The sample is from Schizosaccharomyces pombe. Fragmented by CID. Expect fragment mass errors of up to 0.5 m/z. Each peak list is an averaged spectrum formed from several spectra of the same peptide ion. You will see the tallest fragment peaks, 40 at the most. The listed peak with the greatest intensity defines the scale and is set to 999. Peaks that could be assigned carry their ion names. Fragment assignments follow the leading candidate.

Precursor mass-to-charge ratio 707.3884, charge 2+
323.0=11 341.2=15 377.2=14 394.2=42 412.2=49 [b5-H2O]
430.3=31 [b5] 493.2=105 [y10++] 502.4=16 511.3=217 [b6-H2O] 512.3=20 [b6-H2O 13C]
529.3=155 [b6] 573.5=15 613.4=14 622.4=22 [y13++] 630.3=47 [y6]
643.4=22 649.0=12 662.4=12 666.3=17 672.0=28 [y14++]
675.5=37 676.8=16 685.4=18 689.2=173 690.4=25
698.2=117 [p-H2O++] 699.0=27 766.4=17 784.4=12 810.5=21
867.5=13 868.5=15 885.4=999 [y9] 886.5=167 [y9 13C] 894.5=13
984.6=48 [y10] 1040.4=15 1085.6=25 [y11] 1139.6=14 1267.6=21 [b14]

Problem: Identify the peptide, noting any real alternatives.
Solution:
1) AVSATVPSAGAQVQK (confident)

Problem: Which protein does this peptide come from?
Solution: Coronin-like protein crn1 (crn1, O13923), residues 405 to 419.

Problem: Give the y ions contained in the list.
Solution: y6, y9, y10, y11, y13 and y14.

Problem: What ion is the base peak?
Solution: m/z 885.4 is assigned as y9, that is, the last 9 residues (PSAGAQVQK), charge 1+.